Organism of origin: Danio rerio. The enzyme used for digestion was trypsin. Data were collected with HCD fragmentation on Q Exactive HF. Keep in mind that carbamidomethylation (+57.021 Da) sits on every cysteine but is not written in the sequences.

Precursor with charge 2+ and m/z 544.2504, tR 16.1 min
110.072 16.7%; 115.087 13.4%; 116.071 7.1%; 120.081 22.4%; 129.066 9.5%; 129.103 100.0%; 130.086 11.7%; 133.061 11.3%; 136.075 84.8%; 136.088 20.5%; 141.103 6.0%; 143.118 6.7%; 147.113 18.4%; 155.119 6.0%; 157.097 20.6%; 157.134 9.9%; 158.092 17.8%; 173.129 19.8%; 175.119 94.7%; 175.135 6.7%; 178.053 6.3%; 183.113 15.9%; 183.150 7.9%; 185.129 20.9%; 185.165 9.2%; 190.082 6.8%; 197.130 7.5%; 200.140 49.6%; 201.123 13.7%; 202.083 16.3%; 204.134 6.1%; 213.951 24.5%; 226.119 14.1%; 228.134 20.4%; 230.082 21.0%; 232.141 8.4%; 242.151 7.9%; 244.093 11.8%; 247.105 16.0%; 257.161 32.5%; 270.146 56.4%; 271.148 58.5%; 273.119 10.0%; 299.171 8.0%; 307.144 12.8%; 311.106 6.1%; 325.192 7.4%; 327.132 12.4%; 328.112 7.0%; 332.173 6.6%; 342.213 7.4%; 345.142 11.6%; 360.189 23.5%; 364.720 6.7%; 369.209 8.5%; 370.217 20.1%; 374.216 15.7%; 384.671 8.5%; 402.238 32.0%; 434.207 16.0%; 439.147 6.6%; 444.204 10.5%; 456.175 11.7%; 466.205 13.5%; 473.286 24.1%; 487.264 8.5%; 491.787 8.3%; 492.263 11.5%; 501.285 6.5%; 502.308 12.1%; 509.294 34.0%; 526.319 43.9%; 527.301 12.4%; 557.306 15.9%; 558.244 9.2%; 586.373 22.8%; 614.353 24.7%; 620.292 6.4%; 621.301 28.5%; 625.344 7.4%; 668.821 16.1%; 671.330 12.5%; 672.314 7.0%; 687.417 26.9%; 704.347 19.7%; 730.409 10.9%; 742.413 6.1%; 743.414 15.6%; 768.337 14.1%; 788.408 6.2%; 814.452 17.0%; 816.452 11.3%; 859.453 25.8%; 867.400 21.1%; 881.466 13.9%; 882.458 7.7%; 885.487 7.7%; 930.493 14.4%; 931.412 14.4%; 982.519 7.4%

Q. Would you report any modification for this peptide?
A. Yes. Present: oxidation on M4 and oxidation on M6.

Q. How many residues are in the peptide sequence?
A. It contains 9 residues.

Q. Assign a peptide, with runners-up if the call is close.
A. GVYM[Oxidation]EM[Oxidation]LGR
Reliability: 99%

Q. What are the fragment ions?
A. 129.103 a2; 136.075 imm(Y); 157.097 b2; 158.092 y1-NH3; 175.119 y1; 232.141 y2; 384.671 y6^2; 434.207 y7-CH4SO^2; 466.205 y7^2; 492.263 y4; 557.306 y5-CH4SO; 621.301 y5; 768.337 y6; 867.400 y7-CH4SO; 931.412 y7